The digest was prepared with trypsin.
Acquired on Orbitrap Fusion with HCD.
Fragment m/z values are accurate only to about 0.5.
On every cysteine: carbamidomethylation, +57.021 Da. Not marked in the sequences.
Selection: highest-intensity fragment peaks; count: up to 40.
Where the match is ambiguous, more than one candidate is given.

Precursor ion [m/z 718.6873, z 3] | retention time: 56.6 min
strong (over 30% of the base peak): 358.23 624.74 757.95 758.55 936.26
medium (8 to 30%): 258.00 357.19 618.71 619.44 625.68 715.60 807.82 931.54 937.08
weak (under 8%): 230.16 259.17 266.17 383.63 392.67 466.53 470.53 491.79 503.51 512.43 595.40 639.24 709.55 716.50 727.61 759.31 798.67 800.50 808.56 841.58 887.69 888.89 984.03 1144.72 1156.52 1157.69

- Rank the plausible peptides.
  LGIPCVPGSEGGVTDPDEAKR
Confidence: very high, 99%

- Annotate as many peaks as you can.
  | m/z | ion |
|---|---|
| 503.51 | y4 |
| 715.60 | y6 |
| 358.23 | y6(2+) |
| 931.54 | y8 |
| 466.53 | y8(2+) |
| 1144.72 | y11 |
| 757.95 | y15(2+) |
| 807.82 | y16(2+) |
| 887.69 | y17(2+) |
| 936.26 | y18(2+) |
| 624.74 | y18(3+) |
| 798.67 | y16-18(2+) |
| 618.71 | y5 or y18-18(3+) |
| 716.50 | y6+i |

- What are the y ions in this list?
  y4, y6, y8, y11, y15, y16, y17 and y18.

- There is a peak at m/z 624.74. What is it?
  m/z 624.74 is y18(3+): the last 18 residues (PCVPGSEGGVTDPDEAKR), charge 3+.

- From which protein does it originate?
  Biotin carboxylase (accC, A0A1S1P342), residues 126 to 146.

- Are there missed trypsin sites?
  Count: 1. Location: after K20.